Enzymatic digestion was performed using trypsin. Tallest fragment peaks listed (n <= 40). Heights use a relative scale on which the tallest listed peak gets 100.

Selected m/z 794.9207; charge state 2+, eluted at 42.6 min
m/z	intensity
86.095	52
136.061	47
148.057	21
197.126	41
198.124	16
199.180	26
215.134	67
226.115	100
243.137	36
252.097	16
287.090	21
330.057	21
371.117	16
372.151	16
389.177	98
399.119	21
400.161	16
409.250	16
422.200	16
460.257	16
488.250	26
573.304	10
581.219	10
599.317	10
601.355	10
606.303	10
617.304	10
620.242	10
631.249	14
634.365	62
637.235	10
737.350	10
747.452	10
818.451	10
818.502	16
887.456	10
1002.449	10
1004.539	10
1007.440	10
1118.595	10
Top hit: ELIDNGEALPQYVK [99%]
PTMs: none; Calculated monoisotopic mass: 1587.8144 Da; Precursor mass error: +7.8 ppm; Neutral mass: 1587.827 Da; Residues whose order the peaks leave open: E1-L2, G6-E7, P10-Q11, Y12-K14
Assigned peaks: y3+ +YVK 409.250, y5+ +PQ 634.365, y6+ +L 747.452, y7+ +A 818.502, y9+ +GE 1004.539, y10+ +N 1118.595, y11++ +D 617.304, b2+ +EL 243.137, internal NGEA 372.151, internal PQYV 488.250, immonium L/I 86.095